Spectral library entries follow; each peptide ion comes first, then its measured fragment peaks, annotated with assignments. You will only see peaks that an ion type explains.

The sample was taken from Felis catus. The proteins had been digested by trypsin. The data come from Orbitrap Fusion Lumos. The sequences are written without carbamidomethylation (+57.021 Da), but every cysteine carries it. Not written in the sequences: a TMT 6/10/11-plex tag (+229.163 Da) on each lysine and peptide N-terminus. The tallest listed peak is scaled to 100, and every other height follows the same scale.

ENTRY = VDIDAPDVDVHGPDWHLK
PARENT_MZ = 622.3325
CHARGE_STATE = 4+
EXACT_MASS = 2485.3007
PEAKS
110.071 <51%> [H immonium]
195.087 <8%> [int HG]
213.086 <24%> [int PD]
230.169 <17%> [intact tag]
313.712 <22%> [y3 2+]
324.144 <10%> [int WH]
376.275 <57%> [y1]
398.238 <10%> [y4-NH3 2+]
406.752 <16%> [y4 2+]
407.166 <13%> [int HGPD]
427.181 <20%> [int PDVD]
444.264 <34%> [b2]
489.358 <69%> [y2]
541.302 <28%> [y7 2+]
557.348 <18%> [b3]
609.831 <32%> [y8 2+]
610.332 <38%> [y8 2+ isotope]
626.417 <19%> [y3]
672.374 <100%> [b4]
716.878 <10%> [y10 2+]
717.379 <15%> [y10 2+ isotope]
743.411 <58%> [b5]
812.496 <12%> [y4]
837.911 <7%> [b14 2+]
838.411 <12%> [b14 2+ isotope]
955.490 <26%> [b7]
1024.574 <8%> [y6]
1025.576 <8%> [y6 isotope]
1081.595 <15%> [y7]
1169.584 <20%> [b9]
Certainty: 99%

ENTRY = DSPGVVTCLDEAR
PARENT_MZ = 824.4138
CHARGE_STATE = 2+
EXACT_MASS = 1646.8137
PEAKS
155.081 <28%> [int PG]
175.118 <56%> [y1]
230.170 <73%> [intact tag]
246.155 <76%> [y2]
345.196 <77%> [b1]
375.198 <100%> [y3]
404.233 <35%> [a2]
432.229 <82%> [b2]
586.298 <18%> [b4]
685.370 <89%> [b5]
784.439 <55%> [b6]
815.405 <41%> [parent-H2O 2+]
864.381 <23%> [y7]
963.454 <28%> [y8]
1119.542 <18%> [y10]
1216.596 <84%> [y11]
1273.626 <55%> [b10]
1303.627 <81%> [y12]
1402.664 <30%> [b11]
Certainty: 99%